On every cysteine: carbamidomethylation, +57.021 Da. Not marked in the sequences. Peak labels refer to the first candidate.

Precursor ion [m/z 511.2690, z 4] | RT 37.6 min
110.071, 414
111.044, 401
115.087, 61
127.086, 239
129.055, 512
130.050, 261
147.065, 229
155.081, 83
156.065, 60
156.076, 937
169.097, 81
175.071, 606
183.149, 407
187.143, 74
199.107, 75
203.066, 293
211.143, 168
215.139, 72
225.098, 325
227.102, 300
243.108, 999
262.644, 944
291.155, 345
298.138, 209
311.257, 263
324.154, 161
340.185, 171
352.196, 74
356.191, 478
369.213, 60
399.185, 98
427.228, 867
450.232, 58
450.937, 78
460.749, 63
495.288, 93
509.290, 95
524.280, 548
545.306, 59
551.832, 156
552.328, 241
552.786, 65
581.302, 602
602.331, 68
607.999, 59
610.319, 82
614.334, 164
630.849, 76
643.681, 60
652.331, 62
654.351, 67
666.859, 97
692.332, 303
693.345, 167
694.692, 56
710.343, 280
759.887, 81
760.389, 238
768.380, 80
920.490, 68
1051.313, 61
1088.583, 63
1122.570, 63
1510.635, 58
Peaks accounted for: 156.076 is y1+ +H; 243.108 is y2+ +S; 356.191 is y3+ +L; 427.228 is y4+ +A; 524.280 is y5+ +P; 262.644 is y5++; 581.302 is y6+ +G; 291.155 is y6++; 710.343 is y7+ +E; 920.490 is y9+ +PL; 460.749 is y9++; 203.066 is b2+ +DS; 768.380 is b7+; 1122.570 is b10+ +KPE; 610.319 is b11++ +P; 666.859 is b12++ +L; 759.887 is b14++ +EG; 225.098 is y2-H2O+; 692.332 is y7-H2O+; 298.138 is b3-H2O+; 399.185 is b4-H2O+; 552.786 is b10-H2O++; 175.071 is a2+; 127.086 is int GP-CO; 155.081 is int GP; 169.097 is int PA; 183.149 is int PL-CO; 187.143 is int LT-CO; 199.107 is int PE-CO; 211.143 is int PL; 215.139 is int LT; 227.102 is int PE; 324.154 is int PEP; 340.185 is int EPL; 352.196 is int TLH; 369.213 is int PALS; 110.071 is immonium H
Peptide candidates:
1) DSLTLHTKPEPLEGPALSH | 99%
Precursor error: -0.6 ppm; Intensity explained: 74%; Taxon: Homo sapiens; Measured neutral mass: 2041.047 Da; Stretches of unproven order: D1-S2, L3-T7, K8-E10

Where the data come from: Sample origin: Homo sapiens. Fragmentation was done with HCD.